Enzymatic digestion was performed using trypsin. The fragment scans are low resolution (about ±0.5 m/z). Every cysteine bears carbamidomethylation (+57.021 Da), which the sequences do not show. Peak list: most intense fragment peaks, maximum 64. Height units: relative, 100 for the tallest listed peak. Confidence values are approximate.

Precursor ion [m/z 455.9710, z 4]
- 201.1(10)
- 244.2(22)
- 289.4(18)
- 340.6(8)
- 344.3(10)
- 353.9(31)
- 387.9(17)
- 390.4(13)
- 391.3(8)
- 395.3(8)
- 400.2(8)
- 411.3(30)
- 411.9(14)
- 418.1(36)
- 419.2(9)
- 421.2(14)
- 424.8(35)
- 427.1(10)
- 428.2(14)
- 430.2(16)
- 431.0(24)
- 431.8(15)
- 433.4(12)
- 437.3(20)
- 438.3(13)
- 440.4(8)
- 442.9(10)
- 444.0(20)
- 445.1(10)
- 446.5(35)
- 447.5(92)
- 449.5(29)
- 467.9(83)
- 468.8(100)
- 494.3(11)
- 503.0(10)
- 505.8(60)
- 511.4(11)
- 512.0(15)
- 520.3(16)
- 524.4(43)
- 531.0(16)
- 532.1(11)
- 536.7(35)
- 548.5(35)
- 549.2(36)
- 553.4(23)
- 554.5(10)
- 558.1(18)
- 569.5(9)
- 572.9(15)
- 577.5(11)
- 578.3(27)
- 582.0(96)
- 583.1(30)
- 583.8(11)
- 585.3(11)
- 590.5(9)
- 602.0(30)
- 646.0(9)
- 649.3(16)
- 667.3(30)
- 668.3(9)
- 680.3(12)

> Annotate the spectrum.
578.3	y4
353.9	y5^2 +K
411.3	y6^2 +D
467.9	y7^2 +L
524.4	y8^2 +I
582.0	y9^2 +D
646.0	y10^2 +K
418.1	y3 or b3
468.8	y11^3 or b11^3

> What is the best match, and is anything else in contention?
CQELKDILDKCNER [confident, 99%]

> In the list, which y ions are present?
y4, y5, y6, y7, y8, y9 and y10.

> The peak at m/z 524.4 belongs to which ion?
m/z 524.4 = y8^2; the last 8 residues (ILDKCNER), charge 2+.